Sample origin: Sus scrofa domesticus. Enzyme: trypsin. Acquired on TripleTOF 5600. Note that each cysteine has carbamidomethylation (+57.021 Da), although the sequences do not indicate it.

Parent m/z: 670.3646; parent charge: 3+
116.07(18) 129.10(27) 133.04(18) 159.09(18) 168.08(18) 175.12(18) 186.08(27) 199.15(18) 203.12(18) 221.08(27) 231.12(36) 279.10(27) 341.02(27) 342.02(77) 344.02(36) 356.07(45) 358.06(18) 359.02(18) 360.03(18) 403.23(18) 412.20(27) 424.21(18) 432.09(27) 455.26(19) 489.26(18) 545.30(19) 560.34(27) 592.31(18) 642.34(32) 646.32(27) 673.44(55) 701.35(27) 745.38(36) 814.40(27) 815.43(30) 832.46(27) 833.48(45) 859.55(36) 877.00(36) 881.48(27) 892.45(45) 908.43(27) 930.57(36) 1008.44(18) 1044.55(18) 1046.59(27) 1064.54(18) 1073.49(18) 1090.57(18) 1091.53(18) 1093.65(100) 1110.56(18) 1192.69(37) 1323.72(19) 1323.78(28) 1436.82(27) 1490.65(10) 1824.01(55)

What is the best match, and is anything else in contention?
* GQASGATLMVYASVLGSIRK (confidence 0.99)

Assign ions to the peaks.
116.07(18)[n/a] 129.10(27)[y1-H2O] 133.04(18)[n/a] 159.09(18)[n/a] 168.08(18)[n/a] 175.12(18)[n/a] 186.08(27)[n/a] 199.15(18)[n/a] 203.12(18)[n/a] 221.08(27)[n/a] 231.12(36)[n/a] 279.10(27)[n/a] 341.02(27)[n/a] 342.02(77)[n/a] 344.02(36)[n/a] 356.07(45)[n/a] 358.06(18)[n/a] 359.02(18)[n/a] 360.03(18)[n/a] 403.23(18)[n/a] 412.20(27)[n/a] 424.21(18)[n/a] 432.09(27)[n/a] 455.26(19)[n/a] 489.26(18)[n/a] 545.30(19)[n/a] 560.34(27)[y5] 592.31(18)[n/a] 642.34(32)[n/a] 646.32(27)[n/a] 673.44(55)[y6] 701.35(27)[n/a] 745.38(36)[n/a] 814.40(27)[n/a] 815.43(30)[n/a] 832.46(27)[n/a] 833.48(45)[y16^2] 859.55(36)[y8] 877.00(36)[y17^2] 881.48(27)[n/a] 892.45(45)[n/a] 908.43(27)[n/a] 930.57(36)[y9] 1008.44(18)[n/a] 1044.55(18)[n/a] 1046.59(27)[n/a] 1064.54(18)[n/a] 1073.49(18)[n/a] 1090.57(18)[n/a] 1091.53(18)[n/a] 1093.65(100)[y10] 1110.56(18)[n/a] 1192.69(37)[y11] 1323.72(19)[y12] 1323.78(28)[n/a] 1436.82(27)[y13] 1490.65(10)[n/a] 1824.01(55)[y18]

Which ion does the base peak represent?
The peak at m/z 1093.65 is the ion y10, which here means the last 10 residues (YASVLGSIRK), charge 1+.

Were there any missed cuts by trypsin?
Yes, 1; the enzyme did not cut after R19.

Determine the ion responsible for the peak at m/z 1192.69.
m/z 1192.69 corresponds to y11, i.e. the last 11 residues (VYASVLGSIRK), charge 1+.